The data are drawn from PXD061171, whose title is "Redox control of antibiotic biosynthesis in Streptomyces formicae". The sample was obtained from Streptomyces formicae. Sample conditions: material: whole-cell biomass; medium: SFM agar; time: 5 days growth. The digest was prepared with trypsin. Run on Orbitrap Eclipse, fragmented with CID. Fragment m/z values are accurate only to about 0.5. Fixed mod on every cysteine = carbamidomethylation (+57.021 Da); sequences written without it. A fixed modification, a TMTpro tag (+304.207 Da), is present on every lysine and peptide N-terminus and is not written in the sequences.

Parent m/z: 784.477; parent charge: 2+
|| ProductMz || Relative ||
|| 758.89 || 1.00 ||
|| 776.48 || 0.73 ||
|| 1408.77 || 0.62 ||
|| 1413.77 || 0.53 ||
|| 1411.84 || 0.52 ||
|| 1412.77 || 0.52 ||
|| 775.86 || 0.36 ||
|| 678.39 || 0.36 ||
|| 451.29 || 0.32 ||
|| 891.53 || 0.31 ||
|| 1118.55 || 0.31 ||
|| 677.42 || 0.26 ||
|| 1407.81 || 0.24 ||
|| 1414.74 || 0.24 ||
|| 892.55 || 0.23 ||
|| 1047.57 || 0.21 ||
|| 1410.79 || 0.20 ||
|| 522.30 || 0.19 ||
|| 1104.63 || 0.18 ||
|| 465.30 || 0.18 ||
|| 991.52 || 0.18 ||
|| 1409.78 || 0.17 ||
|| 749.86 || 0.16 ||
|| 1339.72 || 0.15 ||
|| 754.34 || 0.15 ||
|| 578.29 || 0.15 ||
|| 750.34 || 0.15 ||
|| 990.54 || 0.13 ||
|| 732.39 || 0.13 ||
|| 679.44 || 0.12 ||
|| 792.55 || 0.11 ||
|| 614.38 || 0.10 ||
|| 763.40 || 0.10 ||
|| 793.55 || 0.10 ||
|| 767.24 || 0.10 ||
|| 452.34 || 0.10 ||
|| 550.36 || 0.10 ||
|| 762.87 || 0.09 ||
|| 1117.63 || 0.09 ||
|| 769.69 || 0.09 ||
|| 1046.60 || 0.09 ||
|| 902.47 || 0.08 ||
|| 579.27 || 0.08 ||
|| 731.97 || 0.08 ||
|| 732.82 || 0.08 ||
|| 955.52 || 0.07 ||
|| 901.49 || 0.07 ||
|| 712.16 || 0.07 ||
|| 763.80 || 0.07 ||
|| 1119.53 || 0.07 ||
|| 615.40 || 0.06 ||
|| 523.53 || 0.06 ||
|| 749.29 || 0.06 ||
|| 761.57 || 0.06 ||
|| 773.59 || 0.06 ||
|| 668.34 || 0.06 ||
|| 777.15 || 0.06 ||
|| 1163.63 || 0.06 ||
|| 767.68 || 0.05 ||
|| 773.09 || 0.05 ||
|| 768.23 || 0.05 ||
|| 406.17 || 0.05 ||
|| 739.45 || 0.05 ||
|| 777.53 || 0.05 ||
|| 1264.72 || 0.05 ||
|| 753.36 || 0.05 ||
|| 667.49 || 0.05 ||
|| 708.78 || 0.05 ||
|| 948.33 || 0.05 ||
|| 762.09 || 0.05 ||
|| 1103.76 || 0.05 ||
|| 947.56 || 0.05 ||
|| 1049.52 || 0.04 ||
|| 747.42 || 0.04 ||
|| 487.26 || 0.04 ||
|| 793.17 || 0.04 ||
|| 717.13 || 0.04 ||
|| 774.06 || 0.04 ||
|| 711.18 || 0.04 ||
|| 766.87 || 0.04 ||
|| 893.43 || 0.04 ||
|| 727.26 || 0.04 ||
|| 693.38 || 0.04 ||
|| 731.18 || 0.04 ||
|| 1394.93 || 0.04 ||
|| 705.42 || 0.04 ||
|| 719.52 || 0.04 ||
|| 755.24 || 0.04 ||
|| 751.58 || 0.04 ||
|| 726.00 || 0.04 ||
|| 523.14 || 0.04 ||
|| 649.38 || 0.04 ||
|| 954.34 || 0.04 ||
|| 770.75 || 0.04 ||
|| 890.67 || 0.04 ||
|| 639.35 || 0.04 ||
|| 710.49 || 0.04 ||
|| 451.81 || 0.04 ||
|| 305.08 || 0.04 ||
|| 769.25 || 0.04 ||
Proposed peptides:
1. CIVVNGVAK, very high
Mods: only the fixed ones
Formula: C57[13C]14H124N14[15N]4O18S
Monoisotopic mass: 1566.9413 Da
Precursor neutral mass: 1566.939 Da
Stretches of unproven order: none
Explained peaks:
451.29 y1
522.30 y2
678.39 y4
792.55 y5
891.53 y6
990.54 y7
1103.76 y8
465.30 b1
578.29 b2
677.42 b3
776.48 b4
947.56 b6
1046.60 b7
1117.63 b8
550.36 a2
649.38 a3
775.86 precursor-H2O++
523.14 y2 13C
679.44 y4 13C